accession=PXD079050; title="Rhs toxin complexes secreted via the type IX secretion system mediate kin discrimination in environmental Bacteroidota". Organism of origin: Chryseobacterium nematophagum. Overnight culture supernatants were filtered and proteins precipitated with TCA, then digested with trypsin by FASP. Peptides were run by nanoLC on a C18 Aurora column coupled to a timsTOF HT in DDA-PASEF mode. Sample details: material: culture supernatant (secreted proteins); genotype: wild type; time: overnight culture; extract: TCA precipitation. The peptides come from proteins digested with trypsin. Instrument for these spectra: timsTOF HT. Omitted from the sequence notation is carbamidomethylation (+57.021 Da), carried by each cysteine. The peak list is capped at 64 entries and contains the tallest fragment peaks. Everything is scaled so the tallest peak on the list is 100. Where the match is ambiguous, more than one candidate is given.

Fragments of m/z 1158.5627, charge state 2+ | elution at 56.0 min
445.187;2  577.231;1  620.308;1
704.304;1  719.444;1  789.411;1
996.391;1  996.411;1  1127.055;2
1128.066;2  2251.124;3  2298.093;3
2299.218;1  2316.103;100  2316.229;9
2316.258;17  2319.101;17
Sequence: SDLEMQYETLQEELM[Oxidation]ALKK picked at isotope +1
Certainty: low
Close rivals: none
Interpreted peaks:
445.187;2 [b4+]  577.231;1 [unknown]  620.308;1 [unknown]
704.304;1 [b6+]  719.444;1 [y6+]  789.411;1 [unknown]
996.391;1 [b8+]  996.411;1 [unknown]  1127.055;2 [unknown]
1128.066;2 [unknown]  2251.124;3 [unknown]  2298.093;3 [unknown]
2299.218;1 [unknown]  2316.103;100 [unknown]  2316.229;9 [unknown]
2316.258;17 [unknown]  2319.101;17 [unknown]